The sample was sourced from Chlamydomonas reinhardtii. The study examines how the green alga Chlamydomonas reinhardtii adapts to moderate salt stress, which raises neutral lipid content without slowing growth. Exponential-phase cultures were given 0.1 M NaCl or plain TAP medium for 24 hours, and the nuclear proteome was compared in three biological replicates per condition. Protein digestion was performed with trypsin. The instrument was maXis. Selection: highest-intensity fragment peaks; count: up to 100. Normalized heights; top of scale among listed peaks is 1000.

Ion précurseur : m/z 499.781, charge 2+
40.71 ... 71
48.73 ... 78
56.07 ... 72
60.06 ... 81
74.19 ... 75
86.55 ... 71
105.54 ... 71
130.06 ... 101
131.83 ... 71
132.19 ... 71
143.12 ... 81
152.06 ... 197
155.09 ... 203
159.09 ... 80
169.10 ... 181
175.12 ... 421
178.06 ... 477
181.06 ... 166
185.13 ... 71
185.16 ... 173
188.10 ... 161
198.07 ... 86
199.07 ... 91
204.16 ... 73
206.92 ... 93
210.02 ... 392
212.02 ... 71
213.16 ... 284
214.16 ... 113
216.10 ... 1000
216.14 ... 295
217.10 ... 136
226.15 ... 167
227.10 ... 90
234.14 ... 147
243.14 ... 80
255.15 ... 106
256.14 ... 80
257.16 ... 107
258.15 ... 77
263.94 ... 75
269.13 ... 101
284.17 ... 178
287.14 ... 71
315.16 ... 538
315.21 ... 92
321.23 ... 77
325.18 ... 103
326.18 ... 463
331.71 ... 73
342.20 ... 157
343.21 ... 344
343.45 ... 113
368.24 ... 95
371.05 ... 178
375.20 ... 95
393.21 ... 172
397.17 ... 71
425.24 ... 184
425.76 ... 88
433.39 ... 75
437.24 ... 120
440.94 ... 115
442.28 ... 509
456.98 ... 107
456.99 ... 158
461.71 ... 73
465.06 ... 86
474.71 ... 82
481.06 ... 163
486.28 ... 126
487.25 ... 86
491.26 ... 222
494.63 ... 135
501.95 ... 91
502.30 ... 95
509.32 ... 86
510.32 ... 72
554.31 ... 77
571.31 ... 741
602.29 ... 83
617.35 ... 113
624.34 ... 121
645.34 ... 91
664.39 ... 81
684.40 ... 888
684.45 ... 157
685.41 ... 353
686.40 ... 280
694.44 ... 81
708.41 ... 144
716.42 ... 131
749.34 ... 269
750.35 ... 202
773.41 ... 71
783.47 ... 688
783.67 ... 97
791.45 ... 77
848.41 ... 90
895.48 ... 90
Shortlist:
1. SQVIEVPAR (0.99)
Mods: none | Share of listed intensity explained: 36% | Protein: RRM domain-containing protein (CHLRE_10g462250v5, A0A2K3DBZ4) | Position in protein: 110-118 | Species: Chlamydomonas reinhardtii | Precursor neutral mass: 997.547 Da
Matched peaks:
175.12 y1
188.10 a2
199.07 b2-17
216.10 b2
315.16 b3
326.18 y3-17
342.20 int VIE
343.21 y3
425.24 y4-17
442.28 y4
571.31 y5
684.40 y6
783.47 y7